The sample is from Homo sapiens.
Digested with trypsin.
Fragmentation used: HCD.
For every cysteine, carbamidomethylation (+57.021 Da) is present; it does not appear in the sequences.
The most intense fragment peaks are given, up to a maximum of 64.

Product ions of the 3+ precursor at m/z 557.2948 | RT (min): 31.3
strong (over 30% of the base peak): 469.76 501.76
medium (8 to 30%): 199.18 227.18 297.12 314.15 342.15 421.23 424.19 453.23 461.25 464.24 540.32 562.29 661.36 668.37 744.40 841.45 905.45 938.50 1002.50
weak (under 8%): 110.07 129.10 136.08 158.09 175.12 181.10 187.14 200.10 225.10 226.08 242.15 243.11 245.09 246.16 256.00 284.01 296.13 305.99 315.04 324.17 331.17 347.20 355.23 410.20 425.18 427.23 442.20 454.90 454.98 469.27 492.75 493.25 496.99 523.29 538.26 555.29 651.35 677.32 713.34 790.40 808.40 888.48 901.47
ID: LLQNAQPPM(ox)VTNTAR, secure, 99%
Formula: C70H120N22O23S; Monoisotopic mass: 1668.8617 Da; Intensity explained: 82%; Protein match: Fidgetin-like protein 1 (FIGNL1, Q6PIW4); Neutral mass: 1668.863 Da; Residues the ladder does not order: none
Fragment assignments: y(1) +R at 175.12, y(2) +A at 246.16, y(3) +T at 347.20, y(4) +N at 461.25, y(5) +T at 562.29, y(6) +V at 661.36, y(7) +M(ox) at 808.40, y(8) +P at 905.45, y(8) 2+ at 453.23, y(9) +P at 1002.50, y(9) 2+ at 501.76, b(2) +LL at 227.18, b(3) +Q at 355.23, b(4) +N at 469.27, b(5) +A at 540.32, b(6) +Q at 668.37, y(1)-NH3 at 158.09, y(7)-CH4SO at 744.40, y(7)-H2O at 790.40, y(8)-CH4SO at 841.45, y(8)-CH4SO 2+ at 421.23, y(9)-CH4SO at 938.50, y(9)-CH4SO 2+ at 469.76, y(9)-H2O 2+ at 492.75, y(9)-NH3 2+ at 493.25, y(13)-H2O 2+ at 713.34, b(5)-NH3 at 523.29, b(6)-NH3 at 651.35, a(2) at 199.18, int(AQ) at 200.10, int(LQ) at 242.15, int(QN) at 243.11, int(PM(ox)) at 245.09, int(QNA) at 314.15, int(PPM(ox)) at 342.15, int(LQNA) at 427.23, int(QNAQ) at 442.20